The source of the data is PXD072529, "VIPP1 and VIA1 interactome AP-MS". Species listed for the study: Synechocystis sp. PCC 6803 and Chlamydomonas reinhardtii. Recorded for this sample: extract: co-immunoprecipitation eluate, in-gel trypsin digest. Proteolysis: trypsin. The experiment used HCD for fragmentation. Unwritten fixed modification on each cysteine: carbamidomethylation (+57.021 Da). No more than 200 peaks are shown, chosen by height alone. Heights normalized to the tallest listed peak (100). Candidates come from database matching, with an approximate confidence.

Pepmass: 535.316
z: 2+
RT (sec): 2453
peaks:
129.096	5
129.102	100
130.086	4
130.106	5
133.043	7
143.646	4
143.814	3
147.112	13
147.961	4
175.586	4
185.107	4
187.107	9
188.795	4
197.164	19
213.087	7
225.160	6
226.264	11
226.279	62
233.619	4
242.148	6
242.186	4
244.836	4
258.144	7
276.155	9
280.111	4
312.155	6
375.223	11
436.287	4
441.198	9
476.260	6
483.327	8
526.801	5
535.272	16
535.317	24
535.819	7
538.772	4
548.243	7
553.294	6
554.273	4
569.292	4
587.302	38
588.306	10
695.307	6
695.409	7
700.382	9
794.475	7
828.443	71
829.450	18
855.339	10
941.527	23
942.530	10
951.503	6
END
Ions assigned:
147.112 → y1
276.155 → y2
375.223 → y3
587.302 → y5
700.382 → y6
828.443 → y8
941.527 → y9
242.186 → b2
483.327 → b5
695.409 → b7
794.475 → b8
129.102 → y1-H2O
130.086 → y1-NH3
258.144 → y2-H2O
569.292 → y5-H2O
225.160 → b2-NH3
526.801 → precursor-NH3 2+
535.317 → precursor 2+
213.087 → internal PD
242.148 → internal IGA
312.155 → internal PDV
441.198 → internal PDVE
130.106 → y1-H2O iso1
535.819 → precursor 2+ iso1
588.306 → y5 iso1
829.450 → y8 iso1
942.530 → y9 iso1
Ranked matches:
- KIGALPDVEK (99%)
Calculated monoisotopic mass: 1068.6179 Da
Neutral mass: 1068.617 Da
Order not shown by the fragments: G3-A4, P6-D7